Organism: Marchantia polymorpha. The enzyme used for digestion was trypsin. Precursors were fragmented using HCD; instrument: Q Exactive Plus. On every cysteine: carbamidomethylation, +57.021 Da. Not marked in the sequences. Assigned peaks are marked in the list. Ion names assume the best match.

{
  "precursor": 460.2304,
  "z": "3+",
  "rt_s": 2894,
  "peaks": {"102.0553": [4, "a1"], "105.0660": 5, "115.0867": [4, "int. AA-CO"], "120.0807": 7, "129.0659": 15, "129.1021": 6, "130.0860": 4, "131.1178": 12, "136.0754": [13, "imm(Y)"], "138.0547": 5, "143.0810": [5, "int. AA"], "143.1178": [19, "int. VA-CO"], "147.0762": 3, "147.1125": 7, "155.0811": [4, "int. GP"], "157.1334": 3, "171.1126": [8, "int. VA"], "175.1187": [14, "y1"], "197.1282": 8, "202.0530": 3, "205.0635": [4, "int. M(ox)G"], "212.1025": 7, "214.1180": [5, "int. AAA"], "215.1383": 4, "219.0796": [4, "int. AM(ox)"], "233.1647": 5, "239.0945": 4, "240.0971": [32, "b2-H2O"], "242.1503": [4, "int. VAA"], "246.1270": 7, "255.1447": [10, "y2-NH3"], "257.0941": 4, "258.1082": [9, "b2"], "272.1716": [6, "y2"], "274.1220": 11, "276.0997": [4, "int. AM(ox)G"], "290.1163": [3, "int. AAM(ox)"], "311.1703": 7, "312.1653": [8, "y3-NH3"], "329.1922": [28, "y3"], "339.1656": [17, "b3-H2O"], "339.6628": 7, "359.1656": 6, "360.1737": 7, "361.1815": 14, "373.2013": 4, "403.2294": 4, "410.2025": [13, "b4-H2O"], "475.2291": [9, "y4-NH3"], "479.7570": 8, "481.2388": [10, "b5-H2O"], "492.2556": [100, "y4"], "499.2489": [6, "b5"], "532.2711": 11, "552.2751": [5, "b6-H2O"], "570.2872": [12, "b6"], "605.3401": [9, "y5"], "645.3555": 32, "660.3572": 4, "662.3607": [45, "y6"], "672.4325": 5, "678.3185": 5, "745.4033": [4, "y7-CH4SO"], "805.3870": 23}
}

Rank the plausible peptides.
EQVAAAM(ox)GIYGPR, probability 0.99

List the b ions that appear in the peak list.
b2, b5 and b6.

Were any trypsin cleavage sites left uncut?
Count: 0.

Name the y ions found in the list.
y1, y2, y3, y4, y5 and y6.

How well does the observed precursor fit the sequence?
The error is -1.2 ppm relative to the theoretical m/z of 460.2310.